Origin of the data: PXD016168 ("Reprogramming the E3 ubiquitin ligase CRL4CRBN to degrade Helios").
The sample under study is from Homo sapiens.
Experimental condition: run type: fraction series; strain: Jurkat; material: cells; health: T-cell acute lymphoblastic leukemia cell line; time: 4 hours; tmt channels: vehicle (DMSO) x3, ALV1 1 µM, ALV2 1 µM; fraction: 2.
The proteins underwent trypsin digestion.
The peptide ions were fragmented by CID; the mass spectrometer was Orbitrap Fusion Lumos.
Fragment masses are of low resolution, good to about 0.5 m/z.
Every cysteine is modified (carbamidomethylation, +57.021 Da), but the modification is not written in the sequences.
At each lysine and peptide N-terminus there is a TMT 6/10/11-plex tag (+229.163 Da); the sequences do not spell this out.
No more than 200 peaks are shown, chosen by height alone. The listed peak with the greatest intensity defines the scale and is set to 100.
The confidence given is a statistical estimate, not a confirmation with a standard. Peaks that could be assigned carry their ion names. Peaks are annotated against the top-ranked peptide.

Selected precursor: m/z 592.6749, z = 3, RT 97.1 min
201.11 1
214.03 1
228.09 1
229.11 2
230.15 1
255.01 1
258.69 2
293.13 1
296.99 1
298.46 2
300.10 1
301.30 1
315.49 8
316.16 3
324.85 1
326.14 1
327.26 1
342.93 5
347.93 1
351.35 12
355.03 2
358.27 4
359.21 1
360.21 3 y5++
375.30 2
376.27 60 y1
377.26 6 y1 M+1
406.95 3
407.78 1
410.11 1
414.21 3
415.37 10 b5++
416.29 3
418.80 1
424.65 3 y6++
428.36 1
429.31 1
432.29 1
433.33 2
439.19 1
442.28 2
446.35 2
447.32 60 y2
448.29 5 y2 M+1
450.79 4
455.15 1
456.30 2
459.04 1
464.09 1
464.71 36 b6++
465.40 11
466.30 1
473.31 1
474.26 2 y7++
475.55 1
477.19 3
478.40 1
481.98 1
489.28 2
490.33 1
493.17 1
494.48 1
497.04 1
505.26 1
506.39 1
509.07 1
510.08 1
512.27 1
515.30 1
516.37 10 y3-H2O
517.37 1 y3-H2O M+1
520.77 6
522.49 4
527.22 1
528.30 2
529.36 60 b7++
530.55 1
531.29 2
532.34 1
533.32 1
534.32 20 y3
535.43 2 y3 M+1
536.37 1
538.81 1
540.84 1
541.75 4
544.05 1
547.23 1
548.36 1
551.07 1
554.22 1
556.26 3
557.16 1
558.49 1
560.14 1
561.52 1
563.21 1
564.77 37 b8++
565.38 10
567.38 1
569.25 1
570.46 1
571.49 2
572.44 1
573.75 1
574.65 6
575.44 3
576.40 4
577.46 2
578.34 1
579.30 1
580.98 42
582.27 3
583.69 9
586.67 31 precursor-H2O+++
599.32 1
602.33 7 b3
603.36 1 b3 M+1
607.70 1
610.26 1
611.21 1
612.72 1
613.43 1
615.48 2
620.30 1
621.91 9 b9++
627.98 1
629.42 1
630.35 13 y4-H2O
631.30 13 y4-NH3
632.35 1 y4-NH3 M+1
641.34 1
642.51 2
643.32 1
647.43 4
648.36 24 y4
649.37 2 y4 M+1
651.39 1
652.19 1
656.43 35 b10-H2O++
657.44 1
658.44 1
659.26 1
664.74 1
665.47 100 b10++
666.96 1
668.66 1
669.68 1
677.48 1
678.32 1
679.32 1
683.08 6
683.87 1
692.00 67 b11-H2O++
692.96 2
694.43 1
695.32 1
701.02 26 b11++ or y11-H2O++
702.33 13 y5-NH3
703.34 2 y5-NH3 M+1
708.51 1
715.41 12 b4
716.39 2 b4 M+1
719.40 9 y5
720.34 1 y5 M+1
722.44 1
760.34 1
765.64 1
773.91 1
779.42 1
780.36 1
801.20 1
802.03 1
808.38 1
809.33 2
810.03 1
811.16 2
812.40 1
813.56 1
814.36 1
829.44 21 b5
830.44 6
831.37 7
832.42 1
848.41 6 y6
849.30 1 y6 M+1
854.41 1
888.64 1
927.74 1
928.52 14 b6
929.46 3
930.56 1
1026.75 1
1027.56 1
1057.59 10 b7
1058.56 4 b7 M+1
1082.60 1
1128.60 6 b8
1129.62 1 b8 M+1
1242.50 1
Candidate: QMLLNVEANSAK (prob. 0.99)
Modified residues: only the fixed ones; Chemical formula: C71[13C]8H136N18[15N]2O23S; Calculated mass: 1775.0017 Da; Precursor error: +0.7 ppm; Share of listed intensity explained: 71%; Bonds covered: 9 of 11; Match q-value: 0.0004; Source protein: Fibronectin type III and SPRY domain-containing protein 1 (FSD1, Q9BTV5); Measured neutral mass: 1775.003 Da; Order not shown by the fragments: Q1-L3